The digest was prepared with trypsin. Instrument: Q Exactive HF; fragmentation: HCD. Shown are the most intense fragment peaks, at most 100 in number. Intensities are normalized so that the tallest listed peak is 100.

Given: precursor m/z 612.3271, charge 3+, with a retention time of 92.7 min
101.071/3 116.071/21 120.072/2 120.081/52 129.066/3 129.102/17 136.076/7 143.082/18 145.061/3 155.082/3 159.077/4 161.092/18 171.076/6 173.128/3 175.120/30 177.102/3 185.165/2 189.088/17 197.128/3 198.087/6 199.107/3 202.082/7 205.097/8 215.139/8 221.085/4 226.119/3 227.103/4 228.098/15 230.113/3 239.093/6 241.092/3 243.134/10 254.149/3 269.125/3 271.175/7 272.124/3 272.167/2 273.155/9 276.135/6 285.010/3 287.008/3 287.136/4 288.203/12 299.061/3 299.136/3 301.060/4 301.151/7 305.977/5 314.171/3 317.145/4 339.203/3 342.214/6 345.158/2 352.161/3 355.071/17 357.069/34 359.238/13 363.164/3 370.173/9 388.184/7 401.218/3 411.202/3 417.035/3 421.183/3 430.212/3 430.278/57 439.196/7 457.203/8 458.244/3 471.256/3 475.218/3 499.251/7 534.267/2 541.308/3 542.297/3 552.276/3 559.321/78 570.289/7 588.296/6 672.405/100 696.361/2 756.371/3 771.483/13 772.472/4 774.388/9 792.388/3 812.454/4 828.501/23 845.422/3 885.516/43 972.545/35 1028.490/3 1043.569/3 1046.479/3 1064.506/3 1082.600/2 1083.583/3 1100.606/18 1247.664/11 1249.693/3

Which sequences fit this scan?
STGAASIFGASGGVLEAALR (prob. 99%)

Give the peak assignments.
{"y1": 175.120, "y2": 288.203, "y3": 359.238, "y4": 430.278, "y5": 559.321, "y6": 672.405, "y7": 771.483, "y8": 828.501, "y9": 885.516, "y10": 972.545, "y11": 1043.569, "y12": 1100.606, "y13": 1247.664, "b2": 189.088, "b4": 317.145, "b5": 388.184, "b6": 475.218, "b7": 588.296, "b9": 792.388, "b13": 1064.506, "y2-NH3": 271.175, "y3-NH3": 342.214, "y5-H2O": 541.308, "y5-NH3": 542.297, "y12-H2O": 1082.600, "y12-NH3": 1083.583, "b2-H2O": 171.076, "b3-H2O": 228.098, "b4-H2O": 299.136, "b5-H2O": 370.173, "b6-H2O": 457.203, "b7-H2O": 570.289, "b9-H2O": 774.388, "b10-H2O": 845.422, "b13-H2O": 1046.479, "a2": 161.092, "internal GA-CO": 101.071, "internal GA": 129.066, "internal AA": 143.082, "internal SG": 145.061, "internal TG": 159.077, "internal FG-CO": 177.102, "internal SGG": 202.082, "internal FG": 205.097, "internal LE-CO": 215.139, "internal TGA": 230.113, "internal LE": 243.134, "internal EAA": 272.124, "internal FGA": 276.135, "internal GAAS": 287.136, "internal TGAA": 301.151, "internal LEA": 314.171, "internal FGAS": 363.164, "imm. F": 120.081}

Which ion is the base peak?
It is y6 at m/z 672.405: the last 6 residues (LEAALR), charge 1+.

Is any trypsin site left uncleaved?
Zero.

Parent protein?
Iron-only hydrogenase, catalytic subunit HymC-like (CD630_34070, Q180Q5), residues 415 to 434.